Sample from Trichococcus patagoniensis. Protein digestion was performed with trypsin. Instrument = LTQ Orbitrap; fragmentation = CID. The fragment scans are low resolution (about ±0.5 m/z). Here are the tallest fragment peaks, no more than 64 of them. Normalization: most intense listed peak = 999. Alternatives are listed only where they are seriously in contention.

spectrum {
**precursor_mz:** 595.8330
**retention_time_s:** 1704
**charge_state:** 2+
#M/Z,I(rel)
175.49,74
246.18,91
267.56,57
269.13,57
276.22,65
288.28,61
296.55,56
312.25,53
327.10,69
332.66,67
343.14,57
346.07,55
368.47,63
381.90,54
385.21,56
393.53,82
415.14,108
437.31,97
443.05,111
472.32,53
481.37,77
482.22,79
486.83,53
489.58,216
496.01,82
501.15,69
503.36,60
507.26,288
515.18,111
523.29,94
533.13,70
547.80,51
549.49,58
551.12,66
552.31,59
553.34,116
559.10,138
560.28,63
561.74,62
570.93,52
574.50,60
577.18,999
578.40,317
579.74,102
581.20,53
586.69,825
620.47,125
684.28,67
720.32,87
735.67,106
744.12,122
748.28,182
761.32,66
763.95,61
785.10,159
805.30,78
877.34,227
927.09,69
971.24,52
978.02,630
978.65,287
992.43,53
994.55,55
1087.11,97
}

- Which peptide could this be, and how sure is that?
  IVTEQLNFAR
Probability correct: 99%
Could also be: nothing close

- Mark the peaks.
  246.18  y2
507.26  y4
620.47  y5
748.28  y6
877.34  y7
978.65  y8
443.05  b4
684.28  b6
553.34  b5-H2O
415.14  a4
586.69  parent-H2O^2